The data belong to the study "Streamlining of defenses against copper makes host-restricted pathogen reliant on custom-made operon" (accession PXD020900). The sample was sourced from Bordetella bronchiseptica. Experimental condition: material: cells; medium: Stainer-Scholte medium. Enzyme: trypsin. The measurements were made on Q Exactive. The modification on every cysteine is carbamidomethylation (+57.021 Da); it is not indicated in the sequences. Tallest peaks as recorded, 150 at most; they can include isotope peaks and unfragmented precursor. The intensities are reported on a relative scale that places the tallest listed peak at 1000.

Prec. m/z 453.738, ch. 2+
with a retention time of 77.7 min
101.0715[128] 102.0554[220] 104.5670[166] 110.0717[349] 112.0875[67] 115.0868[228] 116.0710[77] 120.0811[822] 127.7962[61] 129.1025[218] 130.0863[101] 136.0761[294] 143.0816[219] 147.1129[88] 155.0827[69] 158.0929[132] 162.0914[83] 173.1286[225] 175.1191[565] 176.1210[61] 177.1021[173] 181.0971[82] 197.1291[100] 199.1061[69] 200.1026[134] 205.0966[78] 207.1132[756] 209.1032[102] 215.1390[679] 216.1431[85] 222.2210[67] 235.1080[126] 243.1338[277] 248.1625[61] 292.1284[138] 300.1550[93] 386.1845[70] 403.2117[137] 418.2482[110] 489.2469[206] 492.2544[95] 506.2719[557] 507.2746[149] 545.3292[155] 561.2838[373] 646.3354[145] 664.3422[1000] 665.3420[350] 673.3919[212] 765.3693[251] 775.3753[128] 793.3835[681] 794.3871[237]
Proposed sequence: IEGTPSFR
Confidence in the match: confident, 99%
Other possibilities: none
Mods: none
Theoretical neutral mass: 905.4607 Da
Intensity explained: 62%
Bond coverage: 5 of 7
Protein: HAD hydrolase, family IB (L490_3883, A0ABR4RDF0)
Residues: 150-157
Species: Bordetella bronchiseptica
Neutral mass: 905.461 Da
Explained peaks: y1+ 175.1191, y4+ 506.2719, y6+ 664.3422, y7+ 793.3835, b2+ 243.1338, b3+ 300.1550, y1-NH3+ 158.0929, y4-NH3+ 489.2469, y6-H2O+ 646.3354, y7-H2O+ 775.3753, a2+ 215.1390, internal TP-H2O 181.0971, internal TP 199.1061, internal SF-CO 207.1132, internal SF 235.1080, imm. E 102.0554, imm. R-NH3 112.0875, imm. F 120.0811, y1+ isotope 176.1210, a2+ isotope 216.1431, y4+ isotope 507.2746, y6+ isotope 665.3420, y7+ isotope 794.3871
Probably co-isolated: AAGFSAPMR (2+, m/z 454.23): b2+ 143.0816, b3+ 200.1026, y3+ 403.2117, y5+ 561.2838, y7+ 765.3693